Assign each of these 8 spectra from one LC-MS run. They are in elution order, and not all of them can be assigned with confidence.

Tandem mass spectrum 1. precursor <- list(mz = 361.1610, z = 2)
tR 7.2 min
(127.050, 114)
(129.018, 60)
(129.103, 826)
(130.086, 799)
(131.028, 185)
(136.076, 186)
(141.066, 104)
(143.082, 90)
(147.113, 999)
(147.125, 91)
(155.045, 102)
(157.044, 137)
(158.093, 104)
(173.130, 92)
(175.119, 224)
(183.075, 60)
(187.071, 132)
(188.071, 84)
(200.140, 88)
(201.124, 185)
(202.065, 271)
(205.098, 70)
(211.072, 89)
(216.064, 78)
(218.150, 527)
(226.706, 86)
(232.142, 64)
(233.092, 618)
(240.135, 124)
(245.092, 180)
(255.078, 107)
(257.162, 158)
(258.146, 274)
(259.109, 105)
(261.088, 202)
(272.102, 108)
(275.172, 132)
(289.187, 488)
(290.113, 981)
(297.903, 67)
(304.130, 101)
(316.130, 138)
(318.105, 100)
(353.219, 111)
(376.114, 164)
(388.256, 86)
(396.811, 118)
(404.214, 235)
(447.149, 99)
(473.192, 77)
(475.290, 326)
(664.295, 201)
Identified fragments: 147.113: y(1) | 218.150: y(2) | 289.187: y(3) | 404.214: y(4) | 664.295: y(6) | 155.045: b(2) | 318.105: b(3) | 129.103: y(1)-H2O | 130.086: y(1)-NH3 | 200.140: y(2)-H2O | 201.124: y(2)-NH3 | 127.050: a(2) | 290.113: a(3) | 143.082: internal AA | 187.071: internal DA | 233.092: internal N(-17.03)Y-CO | 261.088: internal N(-17.03)Y | 376.114: internal N(-17.03)YD | 447.149: internal N(-17.03)YDA | 136.076: Y immonium
What it could be:
1) GN(-17.03)YDAAK (leaning)

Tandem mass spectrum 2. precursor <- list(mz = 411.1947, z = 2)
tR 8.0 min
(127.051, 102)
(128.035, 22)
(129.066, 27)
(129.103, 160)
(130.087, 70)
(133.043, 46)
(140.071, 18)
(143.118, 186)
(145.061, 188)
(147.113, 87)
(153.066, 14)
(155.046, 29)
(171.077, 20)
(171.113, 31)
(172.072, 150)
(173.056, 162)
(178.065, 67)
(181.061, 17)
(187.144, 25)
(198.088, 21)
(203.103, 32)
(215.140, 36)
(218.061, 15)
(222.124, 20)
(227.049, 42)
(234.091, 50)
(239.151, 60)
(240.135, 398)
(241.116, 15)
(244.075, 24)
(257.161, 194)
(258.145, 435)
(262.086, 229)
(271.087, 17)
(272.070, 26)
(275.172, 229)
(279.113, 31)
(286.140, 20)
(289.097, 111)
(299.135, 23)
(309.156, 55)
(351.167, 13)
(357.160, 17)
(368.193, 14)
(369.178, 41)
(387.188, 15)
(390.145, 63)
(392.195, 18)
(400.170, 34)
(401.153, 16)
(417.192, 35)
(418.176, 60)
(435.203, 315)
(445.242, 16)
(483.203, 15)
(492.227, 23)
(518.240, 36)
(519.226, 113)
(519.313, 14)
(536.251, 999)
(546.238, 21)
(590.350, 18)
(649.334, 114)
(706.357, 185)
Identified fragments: 147.113: y(1) | 275.172: y(2) | 435.203: y(3) | 536.251: y(4) | 649.334: y(5) | 706.357: y(6) | 173.056: b(2) | 286.140: b(3) | 387.188: b(4) | 129.103: y(1)-H2O | 130.087: y(1)-NH3 | 257.161: y(2)-H2O | 417.192: y(3)-H2O | 418.176: y(3)-NH3 | 518.240: y(4)-H2O | 519.226: y(4)-NH3 | 155.046: b(2)-H2O | 369.178: b(4)-H2O | 145.061: a(2) | 258.145: a(3) | 143.118: internal GI-CO | 171.113: internal GI | 187.144: internal IT-CO | 215.140: internal IT | 234.091: internal TC(+57.02)-CO | 244.075: internal TC(+57.02)-H2O | 262.086: internal TC(+57.02) | 289.097: internal C(+57.02)Q | 390.145: internal TC(+57.02)Q | 133.043: C(cam) immonium
What it could be:
1) N(+0.98)GITC(+57.02)QK (confident)
Species: Homo sapiens
Stretches of unproven order: none

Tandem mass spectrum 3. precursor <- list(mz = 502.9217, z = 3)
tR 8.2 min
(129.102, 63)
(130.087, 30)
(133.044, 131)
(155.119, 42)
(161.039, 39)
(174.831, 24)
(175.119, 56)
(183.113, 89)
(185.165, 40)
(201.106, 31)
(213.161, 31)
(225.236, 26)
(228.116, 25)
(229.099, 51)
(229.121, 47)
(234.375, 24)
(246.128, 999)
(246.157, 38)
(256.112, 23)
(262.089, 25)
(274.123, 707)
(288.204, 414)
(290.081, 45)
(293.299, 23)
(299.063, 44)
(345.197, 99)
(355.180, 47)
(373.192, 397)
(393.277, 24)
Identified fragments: no assignments
What it could be: none found

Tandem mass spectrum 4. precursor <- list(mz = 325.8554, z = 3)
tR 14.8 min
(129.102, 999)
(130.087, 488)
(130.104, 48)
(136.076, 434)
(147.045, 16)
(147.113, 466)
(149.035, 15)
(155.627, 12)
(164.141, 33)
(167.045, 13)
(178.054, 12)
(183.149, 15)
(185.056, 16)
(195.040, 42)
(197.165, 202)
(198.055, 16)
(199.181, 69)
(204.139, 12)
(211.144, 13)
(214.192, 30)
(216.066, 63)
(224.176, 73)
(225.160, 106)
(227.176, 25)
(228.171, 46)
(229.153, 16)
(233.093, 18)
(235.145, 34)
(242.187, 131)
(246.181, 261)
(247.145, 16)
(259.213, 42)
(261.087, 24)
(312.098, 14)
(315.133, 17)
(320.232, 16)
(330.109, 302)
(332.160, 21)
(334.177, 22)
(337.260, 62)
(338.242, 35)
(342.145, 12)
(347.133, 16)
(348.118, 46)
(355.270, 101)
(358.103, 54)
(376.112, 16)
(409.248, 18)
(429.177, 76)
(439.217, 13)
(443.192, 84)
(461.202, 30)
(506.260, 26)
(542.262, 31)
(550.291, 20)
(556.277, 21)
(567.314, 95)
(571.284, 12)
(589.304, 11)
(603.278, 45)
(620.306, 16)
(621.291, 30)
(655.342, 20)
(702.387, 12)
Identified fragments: 147.113: y(1) | 246.181: y(2) | 409.248: y(3) | 621.291: y(5) | 242.187: b(2) | 355.270: b(3) | 567.314: b(5) | 129.102: y(1)-H2O | 130.087: y(1)-NH3 | 228.171: y(2)-H2O | 229.153: y(2)-NH3 | 506.260: y(4)-H2O | 603.278: y(5)-H2O | 224.176: b(2)-H2O | 225.160: b(2)-NH3 | 337.260: b(3)-H2O | 338.242: b(3)-NH3 | 550.291: b(5)-NH3 | 214.192: a(2) | 199.181: internal LI-CO | 227.176: internal LI | 376.112: internal N(-17.03)DY | 439.217: internal LIN(-17.03)D | 136.076: Y immonium | 130.104: y(1)-H2O isotope
What it could be:
1) KLIN(-17.03)DYVK (leaning)

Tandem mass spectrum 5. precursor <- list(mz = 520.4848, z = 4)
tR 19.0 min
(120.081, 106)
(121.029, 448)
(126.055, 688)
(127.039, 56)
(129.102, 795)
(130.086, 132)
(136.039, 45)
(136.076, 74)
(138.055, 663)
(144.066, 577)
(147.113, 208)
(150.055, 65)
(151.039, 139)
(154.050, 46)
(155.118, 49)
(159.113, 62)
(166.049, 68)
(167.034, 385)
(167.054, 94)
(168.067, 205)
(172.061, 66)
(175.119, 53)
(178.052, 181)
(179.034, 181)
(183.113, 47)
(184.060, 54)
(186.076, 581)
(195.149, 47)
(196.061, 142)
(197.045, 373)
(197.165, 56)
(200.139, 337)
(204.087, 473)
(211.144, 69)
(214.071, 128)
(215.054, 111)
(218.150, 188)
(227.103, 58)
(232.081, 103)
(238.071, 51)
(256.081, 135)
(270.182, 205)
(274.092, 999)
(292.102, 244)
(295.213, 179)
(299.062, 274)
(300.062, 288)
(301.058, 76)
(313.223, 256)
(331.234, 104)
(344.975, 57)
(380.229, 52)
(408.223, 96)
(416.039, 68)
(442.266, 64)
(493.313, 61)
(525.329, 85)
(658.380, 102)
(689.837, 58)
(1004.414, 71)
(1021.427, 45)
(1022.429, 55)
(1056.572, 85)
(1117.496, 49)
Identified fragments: 147.113: y(1) | 218.150: y(2) | 331.234: y(3) | 129.102: y(1)-H2O | 130.086: y(1)-NH3 | 200.139: y(2)-H2O | 313.223: y(3)-H2O | 120.081: F immonium
What it could be:
1) FDSNC(+57.02)ITPGTEFM(+15.99)DNLAK at M+3 (doubtful)
2) KC(+57.02)GNC(+57.02)SLTTLKDEDFC(+57.02)K at M+3 (doubtful)
3) KC(+57.02)GN(+0.98)C(+57.02)SLTTLKDEDFC(+57.02)K at M+2 (doubtful)

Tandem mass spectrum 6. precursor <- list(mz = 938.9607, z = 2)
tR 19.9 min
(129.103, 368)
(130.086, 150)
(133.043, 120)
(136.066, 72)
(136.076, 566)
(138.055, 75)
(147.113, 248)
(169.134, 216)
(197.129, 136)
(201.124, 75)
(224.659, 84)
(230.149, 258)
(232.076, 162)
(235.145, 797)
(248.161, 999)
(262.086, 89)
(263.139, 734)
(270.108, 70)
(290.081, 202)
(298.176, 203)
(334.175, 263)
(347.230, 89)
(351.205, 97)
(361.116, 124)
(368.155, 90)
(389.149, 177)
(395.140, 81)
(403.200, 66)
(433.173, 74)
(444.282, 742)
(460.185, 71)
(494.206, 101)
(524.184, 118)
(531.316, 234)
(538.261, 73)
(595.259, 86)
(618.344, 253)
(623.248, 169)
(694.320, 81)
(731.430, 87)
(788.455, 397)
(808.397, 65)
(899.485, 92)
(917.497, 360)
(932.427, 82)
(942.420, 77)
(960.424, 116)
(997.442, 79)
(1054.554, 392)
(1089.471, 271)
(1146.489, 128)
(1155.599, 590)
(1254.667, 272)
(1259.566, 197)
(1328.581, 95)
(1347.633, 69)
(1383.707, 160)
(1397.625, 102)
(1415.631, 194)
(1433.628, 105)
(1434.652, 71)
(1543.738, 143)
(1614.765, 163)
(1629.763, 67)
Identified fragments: 147.113: y(1) | 248.161: y(2) | 347.230: y(3) | 444.282: y(4) | 531.316: y(5) | 618.344: y(6) | 731.430: y(7) | 788.455: y(8) | 917.497: y(9) | 1054.554: y(10) | 1155.599: y(11) | 1254.667: y(12) | 1383.707: y(13) | 1543.738: y(14) | 1614.765: y(15) | 263.139: b(2) | 334.175: b(3) | 494.206: b(4) | 623.248: b(5) | 960.424: b(8) | 1089.471: b(9) | 1146.489: b(10) | 1259.566: b(11) | 1433.628: b(13) | 1629.763: b(15) | 129.103: y(1)-H2O | 130.086: y(1)-NH3 | 230.149: y(2)-H2O | 899.485: y(9)-H2O | 942.420: b(8)-H2O | 1328.581: b(12)-H2O | 1415.631: b(13)-H2O | 235.145: a(2) | 932.427: a(8) | 169.134: internal PV-CO | 197.129: internal PV | 201.124: internal VT | 232.076: internal AC(+57.02) | 262.086: internal C(+57.02)E-CO | 290.081: internal C(+57.02)E | 298.176: internal PVT | 361.116: internal AC(+57.02)E | 368.155: internal THQ(+0.98) | 389.149: internal C(+57.02)EV | 395.140: internal YAC(+57.02) | 460.185: internal AC(+57.02)EV | 524.184: internal YAC(+57.02)E | 133.043: C(cam) immonium | 136.076: Y immonium
What it could be:
1) VYAC(+57.02)EVTHQ(+0.98)GLSSPVTK (confident)
Stretches of unproven order: V1-Y2

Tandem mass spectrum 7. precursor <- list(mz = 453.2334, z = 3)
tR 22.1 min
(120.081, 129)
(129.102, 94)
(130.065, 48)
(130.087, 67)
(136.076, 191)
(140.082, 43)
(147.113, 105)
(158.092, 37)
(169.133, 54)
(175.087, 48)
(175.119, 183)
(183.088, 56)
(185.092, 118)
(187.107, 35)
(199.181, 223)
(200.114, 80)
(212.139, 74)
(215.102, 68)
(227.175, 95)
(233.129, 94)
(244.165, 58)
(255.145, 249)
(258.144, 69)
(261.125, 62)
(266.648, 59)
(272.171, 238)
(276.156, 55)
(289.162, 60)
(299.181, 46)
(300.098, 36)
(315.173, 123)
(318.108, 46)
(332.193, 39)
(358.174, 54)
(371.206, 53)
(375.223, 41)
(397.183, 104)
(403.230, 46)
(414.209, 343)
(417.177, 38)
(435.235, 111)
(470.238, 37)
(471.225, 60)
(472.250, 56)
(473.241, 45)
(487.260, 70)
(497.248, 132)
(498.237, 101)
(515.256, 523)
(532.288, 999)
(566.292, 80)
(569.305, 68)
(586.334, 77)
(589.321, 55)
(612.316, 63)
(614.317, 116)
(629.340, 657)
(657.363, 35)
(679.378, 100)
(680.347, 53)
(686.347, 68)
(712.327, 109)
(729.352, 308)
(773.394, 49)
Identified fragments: 175.119: y(1) | 272.171: y(2) | 435.235: y(3) | 532.288: y(4) | 266.648: y(4)^2 | 629.340: y(5) | 315.173: y(5)^2 | 200.114: b(1) | 299.181: b(2) | 414.209: b(3) | 515.256: b(4) | 729.352: b(6) | 158.092: y(1)-NH3 | 255.145: y(2)-NH3 | 612.316: y(5)-NH3 | 397.183: b(3)-NH3 | 497.248: b(4)-H2O | 712.327: b(6)-NH3 | 487.260: a(4) | 187.107: internal VD-CO | 215.102: internal VD | 233.129: internal PY-CO | 261.125: internal PY | 358.174: internal PPY | 136.076: Y immonium
What it could be:
1) (+43.01)-RVDTVDPPYPR (fairly confident)
Species: Homo sapiens
Stretches of unproven order: V5-D6

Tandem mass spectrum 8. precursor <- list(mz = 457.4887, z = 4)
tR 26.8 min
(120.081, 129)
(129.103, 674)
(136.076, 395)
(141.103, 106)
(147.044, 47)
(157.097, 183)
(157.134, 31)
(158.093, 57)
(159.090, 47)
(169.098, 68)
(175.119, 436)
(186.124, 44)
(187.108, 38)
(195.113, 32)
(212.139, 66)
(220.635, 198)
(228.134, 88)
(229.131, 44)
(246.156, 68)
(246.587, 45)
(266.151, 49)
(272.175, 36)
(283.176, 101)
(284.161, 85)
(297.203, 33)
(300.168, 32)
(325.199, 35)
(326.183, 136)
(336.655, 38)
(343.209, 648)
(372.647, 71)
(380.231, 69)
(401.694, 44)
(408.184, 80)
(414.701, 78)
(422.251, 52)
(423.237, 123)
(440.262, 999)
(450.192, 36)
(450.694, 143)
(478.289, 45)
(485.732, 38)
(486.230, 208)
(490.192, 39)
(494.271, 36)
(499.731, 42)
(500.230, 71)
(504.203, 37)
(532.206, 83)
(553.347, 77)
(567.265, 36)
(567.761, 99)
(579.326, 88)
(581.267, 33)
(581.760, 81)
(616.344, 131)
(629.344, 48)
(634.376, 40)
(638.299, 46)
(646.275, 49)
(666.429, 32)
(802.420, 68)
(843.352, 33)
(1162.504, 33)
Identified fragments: 175.119: y(1) | 246.156: y(2) | 343.209: y(3) | 440.262: y(4) | 220.635: y(4)^2 | 553.347: y(5) | 666.429: y(6) | 157.097: b(2) | 228.134: b(3) | 634.376: b(6) | 450.192: b(8)^2 | 158.093: y(1)-NH3 | 229.131: y(2)-NH3 | 325.199: y(3)-H2O | 326.183: y(3)-NH3 | 422.251: y(4)-H2O | 423.237: y(4)-NH3 | 129.103: a(2) | 141.103: internal PA-CO | 169.098: internal PA | 195.113: internal PP | 266.151: internal PPA | 478.289: internal ALHR | 136.076: Y immonium
What it could be:
1) GVALHRPDVYLLPPAR with an iron(III) ion in place of three protons (+52.911 Da) (unlocalised) (fairly confident)

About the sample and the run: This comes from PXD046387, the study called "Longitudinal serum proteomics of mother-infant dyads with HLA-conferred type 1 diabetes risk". Sample origin: Homo sapiens. Recorded for this sample: material: serum; clinical group: HLA-conferred type 1 diabetes risk; time: time of delivery. Proteins were proteolysed with trypsin. Precursors were fragmented using HCD; instrument: Q Exactive HF.